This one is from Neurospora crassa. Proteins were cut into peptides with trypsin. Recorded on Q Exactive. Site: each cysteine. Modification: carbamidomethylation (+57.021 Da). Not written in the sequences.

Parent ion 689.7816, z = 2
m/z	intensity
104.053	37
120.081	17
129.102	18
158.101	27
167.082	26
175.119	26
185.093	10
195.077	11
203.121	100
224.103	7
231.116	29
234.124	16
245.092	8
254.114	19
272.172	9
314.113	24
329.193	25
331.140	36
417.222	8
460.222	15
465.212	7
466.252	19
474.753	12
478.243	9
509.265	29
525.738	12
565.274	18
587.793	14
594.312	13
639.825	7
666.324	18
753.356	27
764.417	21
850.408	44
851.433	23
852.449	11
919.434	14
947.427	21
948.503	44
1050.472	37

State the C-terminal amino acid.
Arginine [R].

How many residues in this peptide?
Number of residues: 12.

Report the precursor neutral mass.
It comes to 1377.549 Da, via (m/z − 1.00728) × 2.

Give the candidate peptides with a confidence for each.
1) MVMS[Phospho]PSTSATMR (confident, 99%)

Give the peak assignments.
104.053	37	imm(M)
120.081	17	unknown
129.102	18	unknown
158.101	27	unknown
167.082	26	int. PS-H2O
175.119	26	y1
185.093	10	int. PS
195.077	11	unknown
203.121	100	a2
224.103	7	unknown
231.116	29	b2
234.124	16	unknown
245.092	8	unknown
254.114	19	unknown
272.172	9	unknown
314.113	24	unknown
329.193	25	unknown
331.140	36	unknown
417.222	8	unknown
460.222	15	y9-H3PO4^2
465.212	7	unknown
466.252	19	unknown
474.753	12	unknown
478.243	9	y4
509.265	29	unknown
525.738	12	y10-H3PO4^2
565.274	18	y5
587.793	14	unknown
594.312	13	unknown
639.825	7	unknown
666.324	18	y6
753.356	27	y7
764.417	21	unknown
850.408	44	y8
851.433	23	unknown
852.449	11	unknown
919.434	14	y9-H3PO4
947.427	21	unknown
948.503	44	unknown
1050.472	37	y10-H3PO4

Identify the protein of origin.
P-loop containing nucleoside triphosphate hydrolase protein (NCU05936, Q7S2E2), residues 619 to 630.

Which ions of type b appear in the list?
b2.

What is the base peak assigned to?
At m/z 203.121 the ion is a2, which denotes the first 2 residues (MV), charge 1+, minus CO.

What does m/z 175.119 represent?
It is y1 at m/z 175.119: the last residue (R), charge 1+.